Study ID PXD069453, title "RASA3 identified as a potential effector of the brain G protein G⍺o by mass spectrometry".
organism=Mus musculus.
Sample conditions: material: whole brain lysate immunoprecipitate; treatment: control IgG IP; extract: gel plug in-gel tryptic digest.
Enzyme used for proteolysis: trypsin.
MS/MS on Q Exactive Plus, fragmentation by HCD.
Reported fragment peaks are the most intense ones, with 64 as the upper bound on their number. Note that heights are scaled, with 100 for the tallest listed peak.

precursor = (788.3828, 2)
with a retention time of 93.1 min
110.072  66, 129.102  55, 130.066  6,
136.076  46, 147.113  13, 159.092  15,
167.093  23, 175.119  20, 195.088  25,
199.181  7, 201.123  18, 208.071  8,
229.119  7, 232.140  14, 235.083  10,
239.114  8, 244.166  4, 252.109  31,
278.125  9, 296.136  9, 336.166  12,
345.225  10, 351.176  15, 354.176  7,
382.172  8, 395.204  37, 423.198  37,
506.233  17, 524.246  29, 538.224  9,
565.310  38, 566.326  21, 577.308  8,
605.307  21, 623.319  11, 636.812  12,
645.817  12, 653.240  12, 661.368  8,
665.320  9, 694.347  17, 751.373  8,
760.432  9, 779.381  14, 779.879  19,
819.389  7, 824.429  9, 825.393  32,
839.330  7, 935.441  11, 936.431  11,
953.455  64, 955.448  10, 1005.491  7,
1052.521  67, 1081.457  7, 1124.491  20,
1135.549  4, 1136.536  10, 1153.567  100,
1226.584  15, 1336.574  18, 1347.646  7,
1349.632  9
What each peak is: imm H at 110.07; imm Y at 136.08; internal-GH-CO at 167.09; y1 at 175.12; internal-GH at 195.09; a2 at 201.12; b2 at 229.12; y2 at 232.14; internal-HT at 239.11; internal-GHT-H2O at 278.13; internal-GHT at 296.14; y3 at 345.23; a4 at 395.20; b4 at 423.20; b9++ at 506.23; b5 at 524.25; y5 at 565.31; b6-H2O at 605.31; b6 at 623.32; y11-H2O++ at 636.81; y11++ at 645.82; y12-H2O++ at 665.32; y6 at 694.35; b7 at 751.37; prec-H2O++ at 779.38; prec-H2O++ isotope at 779.88; y7 at 825.39; y8-H2O at 935.44; y8-NH3 at 936.43; y8 at 953.46; y9 at 1052.52; y10-H2O at 1135.55; y10-NH3 at 1136.54; y10 at 1153.57; y12 at 1347.65
Leading candidate: DLGHTVQMEGYLGR
Estimated confidence: very strong
Mods: none | Elemental formula: C67H106N20O22S | Calculated monoisotopic mass: 1574.7511 Da | Mass error: -0.1 ppm | Bonds covered: 11 of 13 | Protein: Spectrin beta chain (Sptb, Q3UGX2) | Position in protein: 2175-2188 | Measured neutral mass: 1574.751 Da